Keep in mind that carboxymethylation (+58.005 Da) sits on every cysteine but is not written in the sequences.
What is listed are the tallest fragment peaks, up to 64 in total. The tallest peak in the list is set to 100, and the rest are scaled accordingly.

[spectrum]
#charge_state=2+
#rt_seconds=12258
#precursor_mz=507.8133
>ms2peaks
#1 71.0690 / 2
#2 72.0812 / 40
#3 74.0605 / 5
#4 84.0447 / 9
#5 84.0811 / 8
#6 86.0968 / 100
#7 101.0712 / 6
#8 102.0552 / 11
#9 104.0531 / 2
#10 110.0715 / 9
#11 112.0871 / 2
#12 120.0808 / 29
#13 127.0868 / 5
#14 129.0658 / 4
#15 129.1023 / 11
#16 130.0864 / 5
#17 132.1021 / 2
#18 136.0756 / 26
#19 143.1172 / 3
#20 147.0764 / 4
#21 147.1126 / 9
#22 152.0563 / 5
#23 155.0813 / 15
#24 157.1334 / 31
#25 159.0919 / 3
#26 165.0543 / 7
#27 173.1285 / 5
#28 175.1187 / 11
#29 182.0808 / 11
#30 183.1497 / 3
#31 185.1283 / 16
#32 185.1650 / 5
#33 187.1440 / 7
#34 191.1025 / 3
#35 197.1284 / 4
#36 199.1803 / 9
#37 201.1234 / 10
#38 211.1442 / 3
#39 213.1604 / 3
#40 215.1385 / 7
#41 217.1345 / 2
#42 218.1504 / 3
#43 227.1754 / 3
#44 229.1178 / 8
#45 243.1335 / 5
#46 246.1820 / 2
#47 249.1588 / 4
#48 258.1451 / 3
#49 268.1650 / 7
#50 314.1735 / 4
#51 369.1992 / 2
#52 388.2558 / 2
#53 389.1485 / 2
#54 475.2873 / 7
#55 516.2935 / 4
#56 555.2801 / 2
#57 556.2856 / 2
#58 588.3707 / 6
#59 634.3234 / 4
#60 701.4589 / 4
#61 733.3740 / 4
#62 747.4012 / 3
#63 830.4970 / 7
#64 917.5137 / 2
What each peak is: 147.1126 (y1+) | 218.1504 (y2+) | 388.2558 (y4+) | 475.2873 (y5+) | 588.3707 (y6+) | 701.4589 (y7+) | 830.4970 (y8+) | 185.1283 (b2+) | 314.1735 (b3+) | 129.1023 (y1-H2O+) | 130.0864 (y1-NH3+) | 201.1234 (y2-NH3+) | 157.1334 (a2+) | 258.1451 (int LSG) | 84.0447 (immonium E-H2O) | 84.0811 (immonium K-NH3) | 86.0968 (immonium L/I) | 102.0552 (immonium E)
Possible sequences:
1. ALELLSGLAK [99%]
Calculated monoisotopic mass: 1013.6121 Da
Explained intensity: 45%
Backbone bonds with an ion: 7 of 9

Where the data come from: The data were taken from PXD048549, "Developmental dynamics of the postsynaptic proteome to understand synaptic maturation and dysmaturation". Species listed for the study: Callithrix jacchus and Mus musculus. Experimental condition: health: normal; time: adult; extract: postsynaptic density fraction. Protease for the digest: trypsin. Acquisition details: instrument Q Exactive HF-X, fragmentation HCD.